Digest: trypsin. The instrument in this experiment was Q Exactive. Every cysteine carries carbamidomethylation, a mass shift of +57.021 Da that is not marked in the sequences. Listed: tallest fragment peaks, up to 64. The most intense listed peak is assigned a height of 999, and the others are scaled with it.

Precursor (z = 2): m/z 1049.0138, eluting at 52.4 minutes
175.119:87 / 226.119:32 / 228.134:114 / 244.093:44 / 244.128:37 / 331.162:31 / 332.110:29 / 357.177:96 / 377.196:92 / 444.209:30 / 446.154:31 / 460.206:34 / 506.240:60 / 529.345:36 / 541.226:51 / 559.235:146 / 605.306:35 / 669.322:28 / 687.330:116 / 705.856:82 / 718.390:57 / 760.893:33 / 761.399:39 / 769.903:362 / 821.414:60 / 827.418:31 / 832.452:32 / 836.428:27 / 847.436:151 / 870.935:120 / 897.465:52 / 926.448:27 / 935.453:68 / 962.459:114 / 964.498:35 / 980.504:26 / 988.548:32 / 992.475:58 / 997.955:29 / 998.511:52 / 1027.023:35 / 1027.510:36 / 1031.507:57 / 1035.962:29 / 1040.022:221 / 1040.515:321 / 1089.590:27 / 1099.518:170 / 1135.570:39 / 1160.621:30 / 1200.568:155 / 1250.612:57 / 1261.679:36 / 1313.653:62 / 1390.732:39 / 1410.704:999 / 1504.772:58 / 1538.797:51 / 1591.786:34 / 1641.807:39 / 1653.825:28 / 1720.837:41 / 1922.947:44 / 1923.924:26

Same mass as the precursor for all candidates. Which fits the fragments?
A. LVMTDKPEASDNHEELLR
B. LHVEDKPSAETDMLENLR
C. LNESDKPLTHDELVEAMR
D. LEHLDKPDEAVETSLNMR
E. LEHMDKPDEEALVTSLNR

Select C (LNESDKPLTHDELVEAMR). The b and y ions that match come to 3 for A, 3 for B, 30 for C, 3 for D and 3 for E.

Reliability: 0.99
Peak identities: y1 = 175.119 | y3 = 377.196 | y4 = 506.240 | y5 = 605.306 | y6 = 718.390 | y7 = 847.436 | y8 = 962.459 | y9 = 1099.518 | y10 = 1200.568 | y11 = 1313.653 | y12 = 1410.704 | y12(2+) = 705.856 | y13 = 1538.797 | y13(2+) = 769.903 | y14 = 1653.825 | y14(2+) = 827.418 | y15(2+) = 870.935 | y16(2+) = 935.453 | y17(2+) = 992.475 | b2 = 228.134 | b3 = 357.177 | b4 = 444.209 | b5 = 559.235 | b6 = 687.330 | b8 = 897.465 | b9 = 998.511 | b10 = 1135.570 | b11 = 1250.612 | b14 = 1591.786 | b15 = 1720.837 | y13-18(2+) = 760.893 | y16-18(2+) = 926.448 | b5-18 = 541.226 | b6-18 = 669.322 | b9-18 = 980.504 | parent-18(2+) = 1040.022 | internal NE = 244.093 | internal DK = 244.128 | internal SDK = 331.162 | internal ESD = 332.110 | internal NESD = 446.154 | internal ESDK = 460.206 | y13-18(2+)+i = 761.399 | parent-18(2+)+i = 1040.515